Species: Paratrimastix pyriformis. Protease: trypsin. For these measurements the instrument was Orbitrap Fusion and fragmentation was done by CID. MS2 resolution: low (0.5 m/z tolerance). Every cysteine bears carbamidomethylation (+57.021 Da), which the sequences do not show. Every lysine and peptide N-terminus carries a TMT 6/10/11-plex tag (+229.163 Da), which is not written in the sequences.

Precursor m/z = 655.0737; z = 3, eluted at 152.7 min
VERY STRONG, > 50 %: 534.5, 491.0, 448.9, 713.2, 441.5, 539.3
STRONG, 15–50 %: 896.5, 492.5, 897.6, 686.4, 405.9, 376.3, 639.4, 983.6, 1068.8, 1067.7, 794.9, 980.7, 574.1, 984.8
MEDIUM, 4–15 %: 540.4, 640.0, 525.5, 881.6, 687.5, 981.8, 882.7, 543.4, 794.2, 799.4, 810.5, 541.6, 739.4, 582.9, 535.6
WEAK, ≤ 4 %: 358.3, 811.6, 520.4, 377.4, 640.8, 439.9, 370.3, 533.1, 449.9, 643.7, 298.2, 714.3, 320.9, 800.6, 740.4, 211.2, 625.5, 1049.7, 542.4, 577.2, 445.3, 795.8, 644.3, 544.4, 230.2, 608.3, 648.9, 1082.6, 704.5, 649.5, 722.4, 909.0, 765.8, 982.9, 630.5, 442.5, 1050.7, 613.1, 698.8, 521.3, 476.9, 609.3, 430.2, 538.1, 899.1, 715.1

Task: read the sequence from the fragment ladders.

The 3+ precursor at m/z 655.0737 corresponds to a neutral mass of 1962.199 Da.

y series (read from the C-terminus; start 19.018, water plus a proton):
y1 376.3: +357.3 = K(+229.16)
y2 539.3: +163.0 = Y
y3 686.4: +147.1 = F
y4 799.4: +113.0 = L/I
y5 896.5: +97.1 = P
y6 983.6: +87.1 = S
y7 1082.6: +99.0 = V
Gap from the last y ion to MH+: 880.6 = an open gap

Reading from the N-terminal end, the b series starts at a proton (1.007):
b? 543.4: +542.4 = an open gap
b? 739.4: +196.0 = maybe P + V; order not shown
b? 810.5: +71.1 = A
b? 881.6: +71.1 = A
b? 980.7: +99.1 = V
b? 1067.7: +87.0 = S

So far the sequence reads [gap 542.4][gap 196.0]AAVSPLFYK, with masses in place of the unread parts. Read L as L or I.

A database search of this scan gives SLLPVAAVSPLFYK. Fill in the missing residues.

[+229.1629]-SLL accounts for the 542.4 gap (calc. 542.363).
PV accounts for the 196.0 gap (calc. 196.121).
Its calculated mass is 1962.196 Da, and the precursor gives 1962.199.

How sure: 99%
What each peak is: 534.5 (b9^2); 491.0 (b8^2); 448.9 (y5^2); 713.2 (b12^2); 441.5 (b7^2); 539.3 (y2); 896.5 (y5); 492.5 (y6^2); 686.4 (y3); 405.9 (b6^2); 376.3 (y1); 639.4 (b11^2); 983.6 (y6); 1067.7 (b9); 794.9 (b13^2); 980.7 (b8); 574.1 (b10-H2O^2); 540.4 (y2 isotope); 525.5 (b9-H2O^2); 881.6 (b7); 687.5 (y3 isotope); 981.8 (b8 isotope); 882.7 (b7 isotope); 543.4 (b3); 799.4 (y4); 810.5 (b6); 739.4 (b5); 582.9 (b10^2); 358.3 (y1-H2O); 811.6 (b6 isotope); 377.4 (y1 isotope); 800.6 (y4 isotope); 740.4 (b5 isotope); 1049.7 (b9-H2O); 544.4 (b3 isotope); 1082.6 (y7); 1050.7 (b9-H2O isotope)